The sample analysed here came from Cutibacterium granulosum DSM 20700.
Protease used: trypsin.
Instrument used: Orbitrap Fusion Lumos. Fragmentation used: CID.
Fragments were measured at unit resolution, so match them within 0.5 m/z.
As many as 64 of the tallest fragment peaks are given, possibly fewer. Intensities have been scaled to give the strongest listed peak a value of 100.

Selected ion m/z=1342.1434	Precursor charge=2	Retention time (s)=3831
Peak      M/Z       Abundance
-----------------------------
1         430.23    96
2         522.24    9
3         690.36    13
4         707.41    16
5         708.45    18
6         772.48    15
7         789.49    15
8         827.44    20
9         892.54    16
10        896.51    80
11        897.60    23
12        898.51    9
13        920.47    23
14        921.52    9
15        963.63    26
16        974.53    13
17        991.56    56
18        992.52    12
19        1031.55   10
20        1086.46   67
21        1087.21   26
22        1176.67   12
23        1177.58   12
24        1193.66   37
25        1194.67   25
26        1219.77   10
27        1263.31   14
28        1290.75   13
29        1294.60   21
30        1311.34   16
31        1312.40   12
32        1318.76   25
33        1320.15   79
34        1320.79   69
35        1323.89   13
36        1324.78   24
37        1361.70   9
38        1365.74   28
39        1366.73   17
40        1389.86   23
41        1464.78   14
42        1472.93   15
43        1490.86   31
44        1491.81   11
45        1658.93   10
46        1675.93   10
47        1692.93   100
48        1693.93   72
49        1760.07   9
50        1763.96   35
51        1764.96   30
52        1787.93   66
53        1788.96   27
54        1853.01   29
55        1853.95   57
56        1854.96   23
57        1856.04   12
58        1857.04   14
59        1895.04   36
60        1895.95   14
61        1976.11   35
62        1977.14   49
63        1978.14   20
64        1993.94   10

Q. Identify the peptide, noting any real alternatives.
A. {"TGRDPYVMAPMVATPAESTWFAER": "high"}

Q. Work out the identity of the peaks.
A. 522.24 is y4, 708.45 is y5, 896.51 is y7, 1193.66 is y10, 1294.60 is y11, 1365.74 is y12, 1464.78 is y13, 1692.93 is y15, 1763.96 is y16, 1895.04 is y17, 1993.94 is y18, 1263.31 is y22(2+), 430.23 is b4, 690.36 is b6, 789.49 is b7, 920.47 is b8, 991.56 is b9, 1219.77 is b11, 1318.76 is b12, 1389.86 is b13, 1490.86 is b14, 1658.93 is b16, 1787.93 is b17, 1976.11 is b19, 1176.67 is y10-NH3, 1675.93 is y15-NH3, 772.48 is b7-NH3, 974.53 is b9-NH3, 892.54 is a8, 963.63 is a9, 1290.75 is a12, 897.60 is y7 13C, 921.52 is b8 13C, 992.52 is b9 13C, 1194.67 is y10 13C, 1366.73 is y12 13C, 1491.81 is b14 13C, 1693.93 is y15 13C, 1764.96 is y16 13C, 1788.96 is b17 13C, 1895.95 is y17 13C

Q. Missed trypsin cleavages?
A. The sequence shows 1: after R3.

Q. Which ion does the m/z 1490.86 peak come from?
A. You are looking at b14 at m/z 1490.86, which corresponds to the first 14 residues (TGRDPYVMAPMVAT), charge 1+.